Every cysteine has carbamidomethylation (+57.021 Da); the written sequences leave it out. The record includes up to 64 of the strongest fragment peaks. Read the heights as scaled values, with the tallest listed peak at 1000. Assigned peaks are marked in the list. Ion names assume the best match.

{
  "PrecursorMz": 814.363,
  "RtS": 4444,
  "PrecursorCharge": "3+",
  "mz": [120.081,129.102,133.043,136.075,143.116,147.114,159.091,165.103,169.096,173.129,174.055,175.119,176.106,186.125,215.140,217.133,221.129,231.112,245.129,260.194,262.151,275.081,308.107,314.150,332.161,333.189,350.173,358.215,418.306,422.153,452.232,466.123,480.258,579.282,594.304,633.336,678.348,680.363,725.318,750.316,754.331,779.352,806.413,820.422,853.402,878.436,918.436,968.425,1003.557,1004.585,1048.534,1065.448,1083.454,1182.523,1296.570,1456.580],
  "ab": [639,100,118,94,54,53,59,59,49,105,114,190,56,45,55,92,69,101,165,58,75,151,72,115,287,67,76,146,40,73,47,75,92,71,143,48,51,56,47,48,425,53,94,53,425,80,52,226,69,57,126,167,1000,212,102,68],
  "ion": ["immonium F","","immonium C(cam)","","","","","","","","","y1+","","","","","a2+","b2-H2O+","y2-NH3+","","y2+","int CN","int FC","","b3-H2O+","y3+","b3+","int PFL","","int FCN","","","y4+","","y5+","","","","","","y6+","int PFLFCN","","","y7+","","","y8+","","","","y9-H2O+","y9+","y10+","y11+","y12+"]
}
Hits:
* FTTMPFLFCNVN[Deamidated]DVCNFASR - 0.99
Mods: deamidation on N12
Share of listed intensity explained: 71%
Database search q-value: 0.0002
Source protein: Collagen alpha-3(IV) chain (COL4A3, Q01955)
Residues: 1497-1516
Protein's organism: Homo sapiens
Precursor neutral mass: 2440.067 Da
Order not shown by the fragments: F1-T3, M4-F8

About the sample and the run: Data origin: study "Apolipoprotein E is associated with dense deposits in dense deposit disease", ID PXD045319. Taxon: Homo sapiens. Conditions of this sample: material: laser-microdissected glomeruli (FFPE kidney biopsy). For digestion, trypsin was used.